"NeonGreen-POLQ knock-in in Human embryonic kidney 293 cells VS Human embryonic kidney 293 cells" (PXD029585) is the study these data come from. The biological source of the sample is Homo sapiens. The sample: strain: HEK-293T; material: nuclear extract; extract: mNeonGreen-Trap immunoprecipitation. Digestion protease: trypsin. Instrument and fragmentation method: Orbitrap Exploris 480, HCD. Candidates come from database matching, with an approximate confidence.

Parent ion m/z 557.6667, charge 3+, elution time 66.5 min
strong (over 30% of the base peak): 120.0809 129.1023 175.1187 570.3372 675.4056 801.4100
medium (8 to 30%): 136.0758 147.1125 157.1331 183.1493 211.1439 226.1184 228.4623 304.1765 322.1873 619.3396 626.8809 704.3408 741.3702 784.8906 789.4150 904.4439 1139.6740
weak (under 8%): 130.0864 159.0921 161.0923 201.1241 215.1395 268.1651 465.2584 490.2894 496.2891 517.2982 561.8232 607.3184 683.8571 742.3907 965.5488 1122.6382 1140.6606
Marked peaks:
y1: 175.1187
y3: 517.2982
y9: 1139.6740
y9 2+: 570.3372
y10 2+: 626.8809
y11 2+: 675.4056
y12 3+: 496.2891
b3: 322.1873
y9-NH3: 1122.6382
y9-NH3 2+: 561.8232
b3-H2O: 304.1765
a2: 157.1331
int(PL-CO): 183.1493
int(PL): 211.1439
int(LPG): 268.1651
W immonium: 159.0921
Proposed peptide: ALHPLPGLILEWRR
Estimated probability: 90%
PTMs: none; Formula: C79H127N23O17; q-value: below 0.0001; Protein: DNA polymerase theta (POLQ, O75417); Position in protein: 2189-2202; Measured neutral mass: 1669.978 Da